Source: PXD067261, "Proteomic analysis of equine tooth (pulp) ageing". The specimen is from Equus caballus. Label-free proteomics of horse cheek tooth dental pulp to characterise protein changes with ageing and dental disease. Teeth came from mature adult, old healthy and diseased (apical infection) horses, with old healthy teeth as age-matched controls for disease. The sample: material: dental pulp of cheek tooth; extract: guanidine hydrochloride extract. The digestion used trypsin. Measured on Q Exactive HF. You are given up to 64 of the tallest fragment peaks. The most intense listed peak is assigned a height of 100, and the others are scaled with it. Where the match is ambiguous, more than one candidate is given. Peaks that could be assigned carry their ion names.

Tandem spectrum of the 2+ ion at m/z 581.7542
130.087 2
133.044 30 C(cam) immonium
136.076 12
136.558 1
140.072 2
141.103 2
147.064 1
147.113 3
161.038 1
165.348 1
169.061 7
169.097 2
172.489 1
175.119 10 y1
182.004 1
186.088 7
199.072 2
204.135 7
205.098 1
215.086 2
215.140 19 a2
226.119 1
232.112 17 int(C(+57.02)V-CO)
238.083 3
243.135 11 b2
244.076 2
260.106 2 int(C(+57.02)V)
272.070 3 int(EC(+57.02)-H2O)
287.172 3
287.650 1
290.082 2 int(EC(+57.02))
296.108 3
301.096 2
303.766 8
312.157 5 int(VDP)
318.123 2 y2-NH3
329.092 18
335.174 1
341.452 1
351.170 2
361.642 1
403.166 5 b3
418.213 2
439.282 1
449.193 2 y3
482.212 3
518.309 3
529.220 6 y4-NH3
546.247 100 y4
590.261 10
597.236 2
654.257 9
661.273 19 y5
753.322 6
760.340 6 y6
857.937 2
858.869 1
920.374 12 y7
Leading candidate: LEC(+57.02)VDPNC(+57.02)R [0.99]
Elemental formula: C45H75N15O17S2; Theoretical neutral mass: 1161.4907 Da; Precursor mass error: +2.7 ppm; Share of listed intensity explained: 63%; Cleavages seen: 6 of 8; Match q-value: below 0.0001
Probable second peptide in the scan: EGC(+57.02)YGDM(+15.99)MGK [z=2] - y1 147.113, y2 204.135, y3 335.174, y4 482.212, y5 597.236, y6 654.257